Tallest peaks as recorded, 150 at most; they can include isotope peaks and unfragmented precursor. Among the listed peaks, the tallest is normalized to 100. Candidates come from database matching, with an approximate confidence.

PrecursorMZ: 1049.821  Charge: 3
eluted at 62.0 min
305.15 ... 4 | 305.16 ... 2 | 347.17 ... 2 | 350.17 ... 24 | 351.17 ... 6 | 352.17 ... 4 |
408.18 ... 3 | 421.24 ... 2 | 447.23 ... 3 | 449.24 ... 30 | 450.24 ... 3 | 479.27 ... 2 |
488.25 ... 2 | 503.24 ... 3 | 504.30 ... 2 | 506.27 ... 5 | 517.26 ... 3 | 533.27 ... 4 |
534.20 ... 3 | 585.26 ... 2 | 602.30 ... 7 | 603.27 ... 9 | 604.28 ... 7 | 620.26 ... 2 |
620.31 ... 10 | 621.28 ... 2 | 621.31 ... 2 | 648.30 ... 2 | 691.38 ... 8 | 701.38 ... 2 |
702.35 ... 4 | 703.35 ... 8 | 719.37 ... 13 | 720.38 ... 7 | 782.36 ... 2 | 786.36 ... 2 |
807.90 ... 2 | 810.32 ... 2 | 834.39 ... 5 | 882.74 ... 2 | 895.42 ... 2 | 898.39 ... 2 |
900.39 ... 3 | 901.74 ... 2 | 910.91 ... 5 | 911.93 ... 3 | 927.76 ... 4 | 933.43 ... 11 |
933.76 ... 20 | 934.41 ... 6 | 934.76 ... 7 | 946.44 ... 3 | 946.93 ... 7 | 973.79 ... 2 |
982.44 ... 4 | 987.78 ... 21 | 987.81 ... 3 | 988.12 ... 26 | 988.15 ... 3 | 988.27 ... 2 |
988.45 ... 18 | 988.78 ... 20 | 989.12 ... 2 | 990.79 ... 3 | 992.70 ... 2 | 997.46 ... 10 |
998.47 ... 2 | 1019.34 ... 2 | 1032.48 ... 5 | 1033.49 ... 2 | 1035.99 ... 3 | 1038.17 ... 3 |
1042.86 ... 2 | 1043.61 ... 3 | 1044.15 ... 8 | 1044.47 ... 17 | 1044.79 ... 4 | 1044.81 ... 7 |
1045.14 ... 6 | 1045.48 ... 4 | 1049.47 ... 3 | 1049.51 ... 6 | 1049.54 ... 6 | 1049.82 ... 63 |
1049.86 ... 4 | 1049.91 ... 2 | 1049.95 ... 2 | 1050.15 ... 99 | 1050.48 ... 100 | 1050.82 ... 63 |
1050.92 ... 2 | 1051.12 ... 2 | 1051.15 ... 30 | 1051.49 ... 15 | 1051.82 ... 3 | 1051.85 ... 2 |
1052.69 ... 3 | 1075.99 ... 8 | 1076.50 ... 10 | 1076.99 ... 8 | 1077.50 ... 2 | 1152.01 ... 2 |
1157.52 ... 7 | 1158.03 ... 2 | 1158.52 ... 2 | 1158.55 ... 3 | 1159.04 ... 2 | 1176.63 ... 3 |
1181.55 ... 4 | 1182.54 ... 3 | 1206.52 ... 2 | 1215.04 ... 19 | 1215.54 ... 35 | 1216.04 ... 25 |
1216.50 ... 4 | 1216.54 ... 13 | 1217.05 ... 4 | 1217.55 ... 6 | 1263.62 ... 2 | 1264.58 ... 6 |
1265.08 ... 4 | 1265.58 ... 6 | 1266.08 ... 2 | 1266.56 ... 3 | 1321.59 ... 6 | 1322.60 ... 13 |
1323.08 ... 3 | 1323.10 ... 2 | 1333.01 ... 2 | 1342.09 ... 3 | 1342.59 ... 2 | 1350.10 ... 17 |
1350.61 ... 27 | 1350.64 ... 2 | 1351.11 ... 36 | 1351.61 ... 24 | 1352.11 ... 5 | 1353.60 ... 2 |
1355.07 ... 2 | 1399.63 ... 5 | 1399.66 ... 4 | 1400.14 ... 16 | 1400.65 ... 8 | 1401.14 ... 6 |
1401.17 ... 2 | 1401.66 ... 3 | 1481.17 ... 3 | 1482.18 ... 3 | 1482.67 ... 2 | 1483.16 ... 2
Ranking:
  SVYVGNVDYSATAQELENHFHGC(cam)GSIHR 98%
Mods: carbamidomethylation on C23
Chemical formula: C135H199N41O45S
Monoisotopic mass: 3146.4264 Da
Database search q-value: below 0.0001
Measured neutral mass: 3146.441 Da
Order not fixed by the main ion series: S1-V2, A11-T12, Q14-E15, L16-E17, N18-H21, G22-R28
Peak identities: prec³⁺ 1049.82, y24²⁺ 2nd isotope 1351.11, y21²⁺ isotope 1215.54, b4 449.24, y24²⁺ isotope 1350.61, y26³⁺ isotope 988.12, y21²⁺ 2nd isotope 1216.04, y24²⁺ 3rd isotope 1351.61, b3 350.17, y26³⁺ 987.78, y25³⁺ isotope 933.76, y26³⁺ 3rd isotope 988.78, y21²⁺ 1215.04, y26³⁺ 2nd isotope 988.45, y24²⁺ 1350.10, y25²⁺ isotope 1400.14, y21²⁺ 3rd isotope 1216.54, b7 719.37, y25³⁺ 933.43, b6 620.31, b9 997.46, y19²⁺ isotope 1076.50, b6-NH3 603.27, a7 691.38, y19²⁺ 1075.99, y25²⁺ 2nd isotope 1400.65, prec-NH3³⁺ 1044.15, b6-NH3 isotope 604.28, y20²⁺ 1157.52, b6-H2O 602.30, b7 isotope 720.38, y11 1321.59, y22²⁺ 2nd isotope 1265.58, y25²⁺ 3rd isotope 1401.14, y22²⁺ 1264.58, b8 834.39, y25²⁺ 1399.63, y18²⁺ 1032.48, b5 506.27, y15²⁺ 910.91, b7-NH3 702.35, y22²⁺ isotope 1265.08, b21²⁺ 1181.55, b4 isotope 450.24, y16²⁺ 946.44, y26²⁺ 1481.17, y7 786.36, y22²⁺ 3rd isotope 1266.08, a4 421.24, b6 isotope 621.31, b5-H2O 488.25, b25-NH3²⁺ 1353.60, b9 isotope 998.47, y13²⁺ 782.36, y20²⁺ isotope 1158.03, y21-NH3²⁺ 1206.52

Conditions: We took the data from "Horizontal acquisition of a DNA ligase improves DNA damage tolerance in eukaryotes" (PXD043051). The sample comes from Adineta vaga. The sample: material: whole animal soluble protein extract. The protease here was trypsin. Instrument: timsTOF Pro.